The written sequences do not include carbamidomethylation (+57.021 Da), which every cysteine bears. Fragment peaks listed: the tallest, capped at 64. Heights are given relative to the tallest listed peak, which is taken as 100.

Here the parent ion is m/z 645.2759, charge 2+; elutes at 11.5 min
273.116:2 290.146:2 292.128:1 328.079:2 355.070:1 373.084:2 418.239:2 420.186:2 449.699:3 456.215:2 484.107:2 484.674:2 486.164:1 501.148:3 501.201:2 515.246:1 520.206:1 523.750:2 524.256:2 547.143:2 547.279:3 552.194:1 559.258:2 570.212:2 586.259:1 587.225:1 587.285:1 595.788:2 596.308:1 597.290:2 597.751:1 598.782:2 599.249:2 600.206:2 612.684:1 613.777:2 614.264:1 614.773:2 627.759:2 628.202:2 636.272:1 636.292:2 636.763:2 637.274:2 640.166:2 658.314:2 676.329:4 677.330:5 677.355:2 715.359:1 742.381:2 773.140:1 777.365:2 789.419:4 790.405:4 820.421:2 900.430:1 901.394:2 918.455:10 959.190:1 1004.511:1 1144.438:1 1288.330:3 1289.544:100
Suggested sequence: Y[Phospho]QEIEEDRK
ID confidence: very strong
Modified residues: phosphorylation on Y1
Formula: C51H81N14O23P
Calculated mass: 1288.5337 Da
Precursor mass error: +2.8 ppm
Matched intensity: 60%
Cleavages seen: 6 of 8
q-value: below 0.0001
Source protein: Coiled-coil domain-containing protein 9 (CCDC9, Q9Y3X0)
Organism: Homo sapiens
Observed mass: 1288.537 Da
Explained peaks:
- 355.07: b2-NH3
- 418.24: y3
- 484.11: b3-NH3
- 515.25: y8-NH3^2
- 523.75: y8^2
- 524.26: y8^2 iso1
- 547.28: y4
- 636.27: parent-H2O^2
- 636.76: parent-NH3^2
- 658.31: y5-H2O
- 676.33: y5
- 789.42: y6
- 900.43: y7-H2O
- 918.46: y7
- 1289.54: parent

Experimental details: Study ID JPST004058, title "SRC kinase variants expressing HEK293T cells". Organism: Homo sapiens. The sample: strain: HEK293T; material: cell lysate; extract: TiO2 phosphopeptide enrichment. Enzyme: trypsin.